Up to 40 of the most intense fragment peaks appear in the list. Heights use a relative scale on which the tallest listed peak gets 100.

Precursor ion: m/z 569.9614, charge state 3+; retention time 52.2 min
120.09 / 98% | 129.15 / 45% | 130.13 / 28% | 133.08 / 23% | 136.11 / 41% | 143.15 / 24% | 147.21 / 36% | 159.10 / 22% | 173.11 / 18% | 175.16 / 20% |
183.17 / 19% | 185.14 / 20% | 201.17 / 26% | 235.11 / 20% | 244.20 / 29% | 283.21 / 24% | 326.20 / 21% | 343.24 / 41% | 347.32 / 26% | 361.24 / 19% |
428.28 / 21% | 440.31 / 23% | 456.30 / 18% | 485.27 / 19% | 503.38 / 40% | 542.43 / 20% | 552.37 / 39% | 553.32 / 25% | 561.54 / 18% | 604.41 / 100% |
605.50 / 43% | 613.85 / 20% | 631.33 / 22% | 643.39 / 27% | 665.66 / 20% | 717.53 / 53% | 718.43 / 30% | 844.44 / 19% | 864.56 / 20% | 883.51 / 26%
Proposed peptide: LSC(+57.02)PGQSNFLTGVSIK, 99%
Theoretical neutral mass: 1706.8662 Da; Share of listed intensity explained: 59%; Bond coverage: 9 of 15; Protein match: Vitelline membrane outer layer protein 1 homolog (A0A913WQK0); Position in protein: 104-119
What each peak is: 120.09 imm(F) | 129.15 y1-H2O | 147.21 y1 | 173.11 a2 | 183.17 b2-H2O | 201.17 b2 | 343.24 b3-H2O | 347.32 y3 | 361.24 b3 | 428.28 y4-H2O | 440.31 b4-H2O | 503.38 y5 | 604.41 y6 | 605.50 y6 isotope | 643.39 b6 | 717.53 y7 | 718.43 y7 isotope | 844.44 b8 | 864.56 y8

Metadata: Origin (species): Exaiptasia diaphana. Recorded for this sample: material: host tissue fraction (symbionts removed). Proteolytic enzyme: trypsin. Instrument = Orbitrap Fusion Lumos; fragmentation = HCD. Fragment m/z values are accurate only to about 0.5.